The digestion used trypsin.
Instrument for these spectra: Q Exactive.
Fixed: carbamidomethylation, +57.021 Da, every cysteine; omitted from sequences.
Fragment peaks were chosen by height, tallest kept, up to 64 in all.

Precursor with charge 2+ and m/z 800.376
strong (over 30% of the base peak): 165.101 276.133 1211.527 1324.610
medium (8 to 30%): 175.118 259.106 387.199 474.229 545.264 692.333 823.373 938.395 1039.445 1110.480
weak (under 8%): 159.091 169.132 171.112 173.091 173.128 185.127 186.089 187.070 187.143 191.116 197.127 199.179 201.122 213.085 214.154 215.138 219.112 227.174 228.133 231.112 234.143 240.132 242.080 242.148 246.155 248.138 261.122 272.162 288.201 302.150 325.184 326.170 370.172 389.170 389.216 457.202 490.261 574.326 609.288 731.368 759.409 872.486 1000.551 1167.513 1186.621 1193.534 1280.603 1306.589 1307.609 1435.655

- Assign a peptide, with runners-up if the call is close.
  FQLTATDMFAN(+0.98)P(+15.99)AR
Estimated probability: 99%

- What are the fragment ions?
  internal-TA 173.091, y1 175.118, internal-AN(+0.98) 187.070, internal-LT-CO 187.143, internal-FA-CO 191.116, internal-LT-H2O 197.127, internal-QL-CO 214.154, internal-LT 215.138, internal-FA 219.112, internal-QL 242.148, y2 246.155, a2 248.138, b2-NH3 259.106, b2 276.133, b3 389.216, y4-NH3 457.202, y4 474.229, b4 490.261, y5 545.264, y6 692.333, y7 823.373, y8 938.395, y9 1039.445, y10 1110.480, y11 1211.527, y12-H2O 1306.589, y12 1324.610, y13-NH3 1435.655